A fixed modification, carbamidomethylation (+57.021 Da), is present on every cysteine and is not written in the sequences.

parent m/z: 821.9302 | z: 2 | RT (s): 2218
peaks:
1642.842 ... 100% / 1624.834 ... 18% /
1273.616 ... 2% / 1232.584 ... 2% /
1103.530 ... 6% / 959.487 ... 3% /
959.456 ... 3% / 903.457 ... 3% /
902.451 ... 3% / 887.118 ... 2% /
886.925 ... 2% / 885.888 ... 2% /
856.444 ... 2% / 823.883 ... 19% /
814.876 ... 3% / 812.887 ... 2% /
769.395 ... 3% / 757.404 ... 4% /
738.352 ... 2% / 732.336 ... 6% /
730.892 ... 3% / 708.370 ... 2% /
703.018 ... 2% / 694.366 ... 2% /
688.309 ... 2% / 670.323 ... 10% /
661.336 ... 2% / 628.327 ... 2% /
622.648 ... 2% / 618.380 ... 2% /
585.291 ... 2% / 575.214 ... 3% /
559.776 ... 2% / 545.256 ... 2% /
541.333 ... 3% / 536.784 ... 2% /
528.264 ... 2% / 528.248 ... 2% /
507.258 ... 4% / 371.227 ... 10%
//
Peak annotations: 1642.842 (precursor), 670.323 (y5), 371.227 (b3), 507.258 (y4), 757.404 (y13++), 541.333 (b5), 769.395 (y6)
Leading candidate: EKLGLGFEVYCTVK 90%
PTMs: only the fixed ones
Calculated mass: 1641.8436 Da
Intensity explained: 53%
Bond coverage: 6 of 13
Stretches of unproven order: K2-L3, G4-L5, G6-E8, C11-K14

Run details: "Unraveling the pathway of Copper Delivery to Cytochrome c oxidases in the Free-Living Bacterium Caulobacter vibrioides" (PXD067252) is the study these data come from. Source organism: Caulobacter vibrioides NA1000. The digestion used trypsin. Recorded on timsTOF Pro.